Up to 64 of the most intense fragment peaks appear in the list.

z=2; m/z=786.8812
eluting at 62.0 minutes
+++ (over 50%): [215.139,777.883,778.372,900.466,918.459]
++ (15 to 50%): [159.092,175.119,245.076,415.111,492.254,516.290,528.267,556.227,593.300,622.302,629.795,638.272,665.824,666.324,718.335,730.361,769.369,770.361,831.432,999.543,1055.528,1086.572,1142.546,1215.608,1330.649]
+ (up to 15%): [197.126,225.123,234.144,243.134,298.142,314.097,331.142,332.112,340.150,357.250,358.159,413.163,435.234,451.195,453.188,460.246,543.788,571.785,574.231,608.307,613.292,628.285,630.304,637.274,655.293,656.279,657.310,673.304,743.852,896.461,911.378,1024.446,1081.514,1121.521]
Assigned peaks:
  175.119 y1 +R
  435.234 y3 +PY
  492.254 y4 +G
  593.300 y5 +T
  730.361 y6 +H
  900.466 y8 +LG
  999.543 y9 +V
  1086.572 y10 +S
  543.788 y10++
  1215.608 y11 +E
  608.307 y11++
  1330.649 y12 +D
  665.824 y12++
  243.134 b2 +EI
  358.159 b3 +D
  574.231 b5 +ES
  673.304 b6 +V
  1081.514 b10
  769.369 y7-H2O
  770.361 y7-NH3
  657.310 y12-NH3++
  225.123 b2-H2O
  340.150 b3-H2O
  556.227 b5-H2O
  655.293 b6-H2O
  215.139 a2
  777.883 parent-H2O++
  778.372 parent-NH3++
  245.076 DE internal
  666.324 y12++ M+1
Best match: EIDESVLGHTGPYR
Confidence in the match: 0.99
Chemical formula: C68H105N19O24 | Calculated monoisotopic mass: 1571.7580 Da | Explained intensity: 60% | Cleavages seen: 10 of 13 | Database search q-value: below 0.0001 | Observed mass: 1571.748 Da | Order not fixed by the main ion series: E1-I2, L7-G8, P12-Y13

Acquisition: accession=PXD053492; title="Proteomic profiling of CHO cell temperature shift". Organism of origin: Cricetulus griseus. Sample conditions: strain: CHO-K1 (monoclonal antibody producing); material: cells; medium: SFM-II; treatment: temperature shift to 31 °C. Protease used: trypsin. Acquisition details: instrument Orbitrap Eclipse, fragmentation HCD.